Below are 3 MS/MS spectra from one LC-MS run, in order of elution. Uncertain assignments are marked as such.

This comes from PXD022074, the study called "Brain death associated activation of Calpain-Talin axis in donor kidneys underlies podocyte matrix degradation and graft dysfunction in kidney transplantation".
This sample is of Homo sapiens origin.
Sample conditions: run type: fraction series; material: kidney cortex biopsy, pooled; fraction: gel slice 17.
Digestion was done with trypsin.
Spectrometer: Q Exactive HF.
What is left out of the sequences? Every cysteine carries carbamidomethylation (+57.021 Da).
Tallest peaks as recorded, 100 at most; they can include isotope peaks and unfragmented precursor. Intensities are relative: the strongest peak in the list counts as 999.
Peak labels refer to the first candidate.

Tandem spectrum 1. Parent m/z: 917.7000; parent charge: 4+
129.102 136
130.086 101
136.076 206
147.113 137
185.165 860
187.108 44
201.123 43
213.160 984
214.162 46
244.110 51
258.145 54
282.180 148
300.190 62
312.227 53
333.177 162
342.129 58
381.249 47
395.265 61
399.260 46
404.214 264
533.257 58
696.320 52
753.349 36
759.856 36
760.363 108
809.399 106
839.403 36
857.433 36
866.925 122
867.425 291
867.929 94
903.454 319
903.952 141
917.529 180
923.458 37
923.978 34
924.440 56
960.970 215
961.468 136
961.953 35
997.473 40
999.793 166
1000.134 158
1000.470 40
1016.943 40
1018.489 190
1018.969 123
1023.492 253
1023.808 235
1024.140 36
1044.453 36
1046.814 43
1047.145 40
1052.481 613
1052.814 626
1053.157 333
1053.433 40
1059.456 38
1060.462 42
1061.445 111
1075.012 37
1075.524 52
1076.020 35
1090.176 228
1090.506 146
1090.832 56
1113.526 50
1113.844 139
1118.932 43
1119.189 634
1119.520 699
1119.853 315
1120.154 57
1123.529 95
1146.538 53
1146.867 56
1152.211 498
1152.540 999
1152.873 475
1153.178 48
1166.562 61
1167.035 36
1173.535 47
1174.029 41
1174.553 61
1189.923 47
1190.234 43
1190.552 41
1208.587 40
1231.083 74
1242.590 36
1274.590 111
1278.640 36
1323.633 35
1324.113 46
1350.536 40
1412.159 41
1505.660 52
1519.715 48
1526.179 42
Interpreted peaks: y1 (147.11); y3 (333.18); y4 (404.21); y5 (533.26); y6 (696.32); y7 (809.40); y8 (924.44); y9 (1052.48); y10 (1123.53); y16^2 (903.45); y17^2 (960.97); y18^2 (1018.49); y19^2 (1075.01); y22^2 (1242.59); y28^3 (1023.81); y33^3 (1190.23); b2 (213.16); b3 (312.23); b4 (399.26); b15 (1519.72); b15^2 (760.36); b33^3 (1174.55); y1-H2O (129.10); y1-NH3 (130.09); y2-H2O (258.15); y13-NH3 (1505.66); y13-NH3^2 (753.35); y28-H2O^2 (1526.18); b4-H2O (381.25); a2 (185.17); internal VS (187.11); internal SL (201.12); internal LVS-H2O (282.18); internal LVS (300.19); imm Y (136.08); b2 isotope (214.16); y16^2 isotope (903.95); y17^2 isotope (961.47); y28^3 isotope (1024.14)
Best hit: VLVSLSAGGRDEGN[Deamidated]YLDDALVRQDAQDLYEAGEK [70%]; VLVSLSAGGRDEGNYLDDALVRQDAQDLYEAGEK isolated at M+1 [10%]; VLVSLSAGGR[Deamidated]DEGNYLDDALVRQDAQDLYEAGEK [5%]

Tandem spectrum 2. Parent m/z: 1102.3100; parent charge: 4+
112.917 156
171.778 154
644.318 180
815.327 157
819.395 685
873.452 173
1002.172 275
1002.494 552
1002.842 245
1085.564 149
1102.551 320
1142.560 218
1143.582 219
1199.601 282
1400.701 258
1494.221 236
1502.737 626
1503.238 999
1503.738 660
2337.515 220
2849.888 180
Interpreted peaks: y19^2 (1142.56); y25^2 (1502.74); y25^3 (1002.17); b8 (819.40); b13^2 (644.32); b14 (1400.70); b17^2 (873.45); y25-NH3^2 (1494.22); y25^2 isotope (1503.24); y25^2 2nd isotope (1503.74)
Best hit: DGIEPGHIPGTVNIPFTDFLSQEGLEKSPEEIRHLFQEK isolated at M+2 [60%]; none of these [40%]

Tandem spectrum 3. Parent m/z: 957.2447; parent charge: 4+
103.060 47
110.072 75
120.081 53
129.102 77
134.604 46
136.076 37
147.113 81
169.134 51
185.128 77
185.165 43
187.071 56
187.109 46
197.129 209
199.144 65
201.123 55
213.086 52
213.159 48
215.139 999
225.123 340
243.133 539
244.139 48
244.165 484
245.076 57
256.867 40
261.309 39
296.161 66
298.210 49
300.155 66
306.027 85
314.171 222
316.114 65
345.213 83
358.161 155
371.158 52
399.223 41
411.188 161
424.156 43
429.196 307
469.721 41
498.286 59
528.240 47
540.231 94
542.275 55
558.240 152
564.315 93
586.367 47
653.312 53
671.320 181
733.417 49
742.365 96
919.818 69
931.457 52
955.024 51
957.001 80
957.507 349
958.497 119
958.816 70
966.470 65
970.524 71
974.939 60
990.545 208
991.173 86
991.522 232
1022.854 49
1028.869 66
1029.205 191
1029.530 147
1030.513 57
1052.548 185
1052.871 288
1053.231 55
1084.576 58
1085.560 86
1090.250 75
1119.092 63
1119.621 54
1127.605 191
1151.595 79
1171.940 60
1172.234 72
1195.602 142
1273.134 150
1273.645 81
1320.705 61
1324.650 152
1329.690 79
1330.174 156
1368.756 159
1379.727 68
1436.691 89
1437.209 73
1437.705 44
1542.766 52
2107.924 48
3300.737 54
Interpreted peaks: y1 (147.11); y2 (244.17); y3 (345.21); y5 (586.37); y6 (733.42); y9 (990.55); y10 (1127.61); y10^2 (564.32); y12 (1368.76); y17^2 (966.47); y18^2 (1030.51); y22^2 (1273.13); y23^2 (1329.69); y24^3 (919.82); y26^3 (991.17); y27^3 (1028.87); y28^3 (1052.55); y29^3 (1090.25); b2 (243.13); b3 (314.17); b4 (429.20); b5 (558.24); b6 (671.32); b7 (742.37); y1-H2O (129.10); b2-H2O (225.12); b3-H2O (296.16); b4-H2O (411.19); b5-H2O (540.23); b6-H2O (653.31); a2 (215.14); internal LA (185.13); internal LV-CO (185.17); internal AD (187.07); internal SL (201.12); internal LV (213.16); internal DE (245.08); internal LAL (298.21); internal LAD (300.16); internal ADE (316.11); internal DEL (358.16); internal ALVD (399.22); imm H (110.07); imm F (120.08); b2 isotope (244.14); y27^3 isotope (1029.21); y22^2 isotope (1273.65)
Best hit: [Acetyl]-SLADELALVDVLEDKLKGEMMDLQHGSLFLQTPK [85%]; none of these [15%]